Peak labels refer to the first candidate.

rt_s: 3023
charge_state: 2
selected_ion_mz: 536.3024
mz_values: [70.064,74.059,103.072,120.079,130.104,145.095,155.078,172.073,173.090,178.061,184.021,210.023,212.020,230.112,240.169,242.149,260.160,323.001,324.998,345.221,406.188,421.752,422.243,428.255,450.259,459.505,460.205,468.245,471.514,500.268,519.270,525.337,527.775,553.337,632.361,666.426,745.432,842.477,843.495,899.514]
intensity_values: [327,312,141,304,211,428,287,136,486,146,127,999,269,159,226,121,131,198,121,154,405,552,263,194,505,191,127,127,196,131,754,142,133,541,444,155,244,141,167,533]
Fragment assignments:
ion	m/z
Imm-P	70.064
a1	74.059
a2	145.095
b2	173.090
b3	230.112
y3	406.188
y7 2+	421.752
b5-H2O	422.243
y8 2+	450.259
y4	519.270
a6	525.337
b6	553.337
y5	632.361
b7	666.426
y6	745.432
y7	842.477
y8	899.514
ID: TAGPLIIAC[+57.0215]R
Probability correct: 0.99
Calculated mass: 1070.5907 Da
Explained intensity: 57%
Bonds covered: 6 of 9
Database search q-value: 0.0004
Order not fixed by the main ion series: T1-A2, A8-R10

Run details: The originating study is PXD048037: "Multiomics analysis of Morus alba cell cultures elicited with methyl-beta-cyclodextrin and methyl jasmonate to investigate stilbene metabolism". Species sampled: Morus alba. Sample conditions: material: suspension culture cells; extract: total protein, phenol extraction, tryptic digest. Protease for the digest: trypsin. For these measurements the instrument was 6550 iFunnel Q-TOF LC/MS and fragmentation was done by CID.